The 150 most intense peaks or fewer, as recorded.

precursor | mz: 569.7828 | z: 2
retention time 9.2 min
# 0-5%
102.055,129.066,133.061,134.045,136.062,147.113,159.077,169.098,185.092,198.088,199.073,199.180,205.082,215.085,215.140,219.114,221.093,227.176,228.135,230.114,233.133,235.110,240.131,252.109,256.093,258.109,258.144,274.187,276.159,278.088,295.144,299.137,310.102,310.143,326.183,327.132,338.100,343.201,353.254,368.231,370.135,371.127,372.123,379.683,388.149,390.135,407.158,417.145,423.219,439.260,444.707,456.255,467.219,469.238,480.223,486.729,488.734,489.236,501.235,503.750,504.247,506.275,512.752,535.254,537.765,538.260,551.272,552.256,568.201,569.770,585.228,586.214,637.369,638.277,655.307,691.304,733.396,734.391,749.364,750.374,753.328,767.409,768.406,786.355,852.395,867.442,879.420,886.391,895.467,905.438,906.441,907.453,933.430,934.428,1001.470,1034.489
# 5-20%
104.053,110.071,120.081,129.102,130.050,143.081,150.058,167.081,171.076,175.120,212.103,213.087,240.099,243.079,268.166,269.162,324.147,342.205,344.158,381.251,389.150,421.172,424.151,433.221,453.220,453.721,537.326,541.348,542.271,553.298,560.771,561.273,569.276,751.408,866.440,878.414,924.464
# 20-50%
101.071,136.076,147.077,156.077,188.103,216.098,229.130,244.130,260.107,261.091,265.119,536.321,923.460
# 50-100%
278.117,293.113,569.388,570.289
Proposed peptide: NTGDNTPAVIH, probable
Formula: C47H75N15O18
Intensity explained: 20%
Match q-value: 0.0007
Cleavage: one end was not made by the enzyme
Order taken from the database: N1-T2, P7-A8
Marked peaks: 110.071 Imm-H | 156.077 y1 | 188.103 a2 | 198.088 b2-H2O | 199.073 b2-NH3 | 216.098 b2 | 256.093 b3-NH3 | 268.166 internal PAV | 269.162 y2 | 368.231 y3 | 370.135 b4-H2O | 381.251 internal PAVI | 388.149 b4 | 503.750 y10-H2O^2 | 504.247 y10-H2O^2 M+1 | 536.321 y5 | 537.326 y5 M+1 | 560.771 parent-H2O^2 | 561.273 parent-H2O^2 M+1 | 585.228 b6-H2O | 586.214 b6-NH3 | 637.369 y6 | 733.396 y7-H2O | 751.408 y7 | 852.395 b9-H2O | 866.440 y8 | 867.442 y8 M+1 | 923.460 y9 | 924.464 y9 M+1

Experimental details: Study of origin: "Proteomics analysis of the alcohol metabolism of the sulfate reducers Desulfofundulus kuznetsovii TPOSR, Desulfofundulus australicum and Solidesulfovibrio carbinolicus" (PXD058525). Peptides were produced with trypsin as the protease. Mass spectrometer Orbitrap Exploris 480, fragmentation HCD.